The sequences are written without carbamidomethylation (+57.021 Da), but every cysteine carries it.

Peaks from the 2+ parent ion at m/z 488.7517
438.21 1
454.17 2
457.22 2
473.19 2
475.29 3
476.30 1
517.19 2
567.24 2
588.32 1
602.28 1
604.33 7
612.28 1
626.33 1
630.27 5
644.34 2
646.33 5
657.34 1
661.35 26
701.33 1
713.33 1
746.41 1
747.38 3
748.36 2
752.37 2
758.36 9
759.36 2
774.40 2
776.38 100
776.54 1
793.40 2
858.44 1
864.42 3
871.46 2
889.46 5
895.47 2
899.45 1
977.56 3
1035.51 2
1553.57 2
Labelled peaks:
  475.29 y4
  604.33 y5
  644.34 y6-NH3
  661.35 y6
  758.36 y7-H2O
  759.36 y7-NH3
  776.38 y7
  871.46 y8-H2O
  889.46 y8
Top hit: SLDGETNLK
Match probability: 99%
Modifications: none
Molecular formula: C40H69N11O17
Calculated mass: 975.4873 Da
Error: +1.6 ppm
Explained intensity: 73%
Order taken from the database: T6-K9

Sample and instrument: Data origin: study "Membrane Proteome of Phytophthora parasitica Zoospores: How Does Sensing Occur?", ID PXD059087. Sample: Phytophthora nicotianae. Experimental condition: material: zoospore flagella membrane fraction; time: zoospore stage; medium: V8 liquid medium, then 2% water agar for 7 days, zoospores released in water; extract: membrane-enriched (Mem-PER), SDS-PAGE gel band in-gel tryptic digest. Proteins were digested with trypsin. Data were collected on timsTOF Pro.